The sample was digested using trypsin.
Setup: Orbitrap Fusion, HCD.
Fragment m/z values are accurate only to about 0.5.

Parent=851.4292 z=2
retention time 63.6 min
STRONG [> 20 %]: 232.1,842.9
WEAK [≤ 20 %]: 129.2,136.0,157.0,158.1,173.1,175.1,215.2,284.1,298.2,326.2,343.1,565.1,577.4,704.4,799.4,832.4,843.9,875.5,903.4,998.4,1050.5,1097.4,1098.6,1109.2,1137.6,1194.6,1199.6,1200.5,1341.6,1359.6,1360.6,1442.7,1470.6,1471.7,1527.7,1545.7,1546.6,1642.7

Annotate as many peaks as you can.
- y(1) +R, 175.1
- y(2) +G, 232.1
- y(5) +GFE, 565.1
- y(7) +FS, 799.4
- y(9) +QA, 998.4
- y(10) +V, 1097.4
- y(12) +YV, 1359.6
- y(13) +W, 1545.7
- b(5), 704.4
- b(6) +Q, 832.4
- b(7) +A, 903.4
- b(8) +F, 1050.5
- b(9) +S, 1137.6
- b(10) +G, 1194.6
- b(12) +FE, 1470.6
- y(1)-H2O, 157.0
- y(2)-NH3, 215.2
- b(2)-NH3, 326.2
- a(1), 129.2
- a(4), 577.4
- a(7), 875.5
- a(12), 1442.7
- immonium Y, 136.0
- y(12) iso1, 1360.6
- b(12) iso1, 1471.7
- y(13) iso1, 1546.6

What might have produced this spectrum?
RWYVVQAFSGFEGR
Est. probability: 0.99